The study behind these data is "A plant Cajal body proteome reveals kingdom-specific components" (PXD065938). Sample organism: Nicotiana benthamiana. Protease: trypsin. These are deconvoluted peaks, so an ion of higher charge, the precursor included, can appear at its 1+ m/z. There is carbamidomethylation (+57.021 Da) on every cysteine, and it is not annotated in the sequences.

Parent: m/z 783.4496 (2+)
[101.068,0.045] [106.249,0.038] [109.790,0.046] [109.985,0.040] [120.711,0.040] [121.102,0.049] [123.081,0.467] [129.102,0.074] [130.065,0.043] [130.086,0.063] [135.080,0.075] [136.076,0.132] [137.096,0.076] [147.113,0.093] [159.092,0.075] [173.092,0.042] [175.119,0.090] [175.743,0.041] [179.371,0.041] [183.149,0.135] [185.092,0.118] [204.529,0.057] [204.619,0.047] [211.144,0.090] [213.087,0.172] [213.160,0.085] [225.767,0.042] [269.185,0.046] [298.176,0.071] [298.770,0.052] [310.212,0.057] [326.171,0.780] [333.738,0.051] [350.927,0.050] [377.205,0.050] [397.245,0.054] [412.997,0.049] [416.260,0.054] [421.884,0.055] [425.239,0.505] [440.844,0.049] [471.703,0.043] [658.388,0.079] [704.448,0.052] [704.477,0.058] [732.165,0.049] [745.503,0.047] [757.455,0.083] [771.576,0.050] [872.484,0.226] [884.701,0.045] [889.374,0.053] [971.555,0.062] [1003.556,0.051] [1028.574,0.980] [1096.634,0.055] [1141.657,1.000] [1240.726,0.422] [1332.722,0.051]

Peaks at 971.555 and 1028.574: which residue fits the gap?
The gap is 57.019, which matches glycine (G), residue mass 57.021.

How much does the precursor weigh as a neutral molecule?
1564.885 Da, from (m/z − 1.00728) × 2.

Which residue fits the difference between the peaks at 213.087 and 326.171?
The residue matching the gap of 113.084 is leucine or isoleucine (L/I), residue mass 113.084.

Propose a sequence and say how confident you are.
DPIVLGVDVLEGIAR (99%)

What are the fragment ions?
y1 at 175.119, internal PI-CO at 183.149, a2 at 185.092, internal PI at 211.144, b2 at 213.087, internal IV at 213.160, a3 at 298.176, internal PIV at 310.212, b3 at 326.171, a4 at 397.245, y4 at 416.260, b4 at 425.239, y6 at 658.388, y7 at 757.455, y8 at 872.484, y9 at 971.555, y10 at 1028.574, y11 at 1141.657, y12 at 1240.726